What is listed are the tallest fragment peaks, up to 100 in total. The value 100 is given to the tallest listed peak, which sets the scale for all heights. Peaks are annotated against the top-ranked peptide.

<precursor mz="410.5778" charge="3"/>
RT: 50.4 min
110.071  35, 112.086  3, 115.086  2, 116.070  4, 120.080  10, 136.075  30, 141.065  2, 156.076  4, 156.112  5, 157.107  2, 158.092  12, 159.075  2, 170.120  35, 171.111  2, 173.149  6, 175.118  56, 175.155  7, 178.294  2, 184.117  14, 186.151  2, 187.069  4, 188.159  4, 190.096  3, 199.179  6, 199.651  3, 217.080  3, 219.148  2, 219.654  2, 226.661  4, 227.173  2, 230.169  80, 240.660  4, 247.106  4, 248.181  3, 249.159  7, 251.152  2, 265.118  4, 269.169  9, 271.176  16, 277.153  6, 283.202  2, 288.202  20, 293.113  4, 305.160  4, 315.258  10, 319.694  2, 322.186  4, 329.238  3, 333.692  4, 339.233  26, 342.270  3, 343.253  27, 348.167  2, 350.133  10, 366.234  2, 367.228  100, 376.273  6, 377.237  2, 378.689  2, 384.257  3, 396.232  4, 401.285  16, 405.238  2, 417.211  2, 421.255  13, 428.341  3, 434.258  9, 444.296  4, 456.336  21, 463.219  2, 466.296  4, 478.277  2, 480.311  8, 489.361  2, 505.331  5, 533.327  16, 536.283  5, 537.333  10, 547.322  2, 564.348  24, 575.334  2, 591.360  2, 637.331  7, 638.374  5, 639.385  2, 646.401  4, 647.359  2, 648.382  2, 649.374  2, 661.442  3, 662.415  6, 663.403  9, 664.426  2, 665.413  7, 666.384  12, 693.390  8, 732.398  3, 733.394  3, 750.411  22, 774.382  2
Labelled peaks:
175.118: y1 +R
288.202: y2 +L
401.285: y3 +L
564.348: y4 +Y
693.390: y5 +E
750.411: y6 +G
367.228: b1 +(tmt)-H
184.117: b1(2+)
480.311: b2 +L
240.660: b2(2+)
537.333: b3 +G
269.169: b3(2+)
333.692: b4(2+) +E
157.107: y1-18
158.092: y1-17
271.176: y2-17
384.257: y3-17
547.322: y4-17
732.398: y6-18
339.233: a1
159.075: internal GE-28
171.111: internal LG
187.069: internal GE
199.179: internal LL-28
227.173: internal LL
249.159: internal YL-28
265.118: internal EY-28
277.153: internal YL
293.113: internal EY
350.133: internal GEY
463.219: internal LGEY
110.071: imm H
112.086: imm R-17
136.075: imm Y
230.169: intact tag
Call: (tmt)-HLGEYLLR - almost certain
Precursor mass error: -1.2 ppm; Share of listed intensity explained: 62%; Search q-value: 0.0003; Taxon: Mus musculus; Residues the ladder does not order: none

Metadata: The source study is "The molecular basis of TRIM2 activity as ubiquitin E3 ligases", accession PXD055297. Species listed for the study: Homo sapiens and Mus musculus. Experimental condition: method: TMT isobaric labelling, high pH reversed-phase fractionation, nanoLC-MS/MS DDA; fraction: fraction 3. The digesting enzyme was trypsin. Method used for fragmentation: HCD.